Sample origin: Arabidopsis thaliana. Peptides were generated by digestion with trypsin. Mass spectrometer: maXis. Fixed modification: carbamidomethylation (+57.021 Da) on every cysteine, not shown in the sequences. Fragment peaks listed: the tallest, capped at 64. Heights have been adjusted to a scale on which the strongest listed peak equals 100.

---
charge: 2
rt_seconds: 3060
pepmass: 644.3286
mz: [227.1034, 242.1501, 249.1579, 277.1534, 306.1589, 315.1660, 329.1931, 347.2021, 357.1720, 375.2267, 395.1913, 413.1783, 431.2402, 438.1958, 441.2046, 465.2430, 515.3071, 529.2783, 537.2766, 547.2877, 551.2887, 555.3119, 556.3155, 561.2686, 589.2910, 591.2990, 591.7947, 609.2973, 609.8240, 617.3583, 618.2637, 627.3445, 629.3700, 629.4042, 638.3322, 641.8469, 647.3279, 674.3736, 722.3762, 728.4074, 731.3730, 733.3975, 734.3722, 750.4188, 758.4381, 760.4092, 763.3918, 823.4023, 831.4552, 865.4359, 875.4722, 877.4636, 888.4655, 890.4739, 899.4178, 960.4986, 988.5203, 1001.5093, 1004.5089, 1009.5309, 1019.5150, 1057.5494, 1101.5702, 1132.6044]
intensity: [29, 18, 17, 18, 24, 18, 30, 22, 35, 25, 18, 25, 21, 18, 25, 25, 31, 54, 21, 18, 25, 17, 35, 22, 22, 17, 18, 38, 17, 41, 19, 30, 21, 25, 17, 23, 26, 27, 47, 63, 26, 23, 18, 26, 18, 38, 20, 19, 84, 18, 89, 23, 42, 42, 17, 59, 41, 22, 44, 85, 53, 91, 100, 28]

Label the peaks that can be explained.
- y3 +PGR, 329.1931
- y5 +NL, 556.3155
- y7 +TA, 728.4074
- y8 +F, 875.4722
- y9 +E, 1004.5089
- y10 +P, 1101.5702
- y10(2+), 551.2887
- b3 +WPE, 413.1783

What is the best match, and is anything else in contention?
{"WPEFTANLPGR": 0.99}